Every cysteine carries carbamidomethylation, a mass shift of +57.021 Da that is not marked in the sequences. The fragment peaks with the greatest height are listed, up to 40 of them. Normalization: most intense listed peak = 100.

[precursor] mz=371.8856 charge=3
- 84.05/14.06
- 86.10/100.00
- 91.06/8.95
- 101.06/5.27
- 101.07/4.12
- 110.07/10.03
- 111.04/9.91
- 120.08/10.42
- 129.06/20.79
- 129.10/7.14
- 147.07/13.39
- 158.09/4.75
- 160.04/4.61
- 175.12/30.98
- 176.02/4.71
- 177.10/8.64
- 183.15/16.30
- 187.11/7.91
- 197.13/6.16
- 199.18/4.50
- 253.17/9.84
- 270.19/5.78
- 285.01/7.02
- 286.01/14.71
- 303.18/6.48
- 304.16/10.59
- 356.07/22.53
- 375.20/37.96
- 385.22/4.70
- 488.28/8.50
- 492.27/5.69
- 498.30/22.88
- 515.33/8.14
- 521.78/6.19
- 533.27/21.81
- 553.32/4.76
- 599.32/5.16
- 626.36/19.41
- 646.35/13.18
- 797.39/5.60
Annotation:
m/z 175.12: y1 +R
m/z 304.16: y2 +E
m/z 375.20: y3 +A
m/z 488.28: y4 +L
m/z 270.19: b2 +IR
m/z 498.30: b4 +ID
m/z 626.36: b5 +Q
m/z 158.09: y1-NH3
m/z 599.32: y5-NH3
m/z 492.27: y8-NH3++
m/z 253.17: b2-NH3
m/z 385.22: internal RID
m/z 84.05: imm E-H2O
m/z 86.10: imm L/I
m/z 101.07: imm Q
Rank 1: IRIDQLAER
Probability correct: 99%
Calculated mass: 1112.6302 Da
Explained intensity: 53%
Bond coverage: 6 of 8
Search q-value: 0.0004
Organism: Candidatus Nitrospira
Measured neutral mass: 1112.635 Da

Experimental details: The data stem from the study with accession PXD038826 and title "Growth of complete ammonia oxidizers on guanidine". Sampled organism(s): Candidatus Nitrospira inopinata. For digestion, trypsin was used. The instrument in this experiment was Q Exactive HF; ions were fragmented by HCD.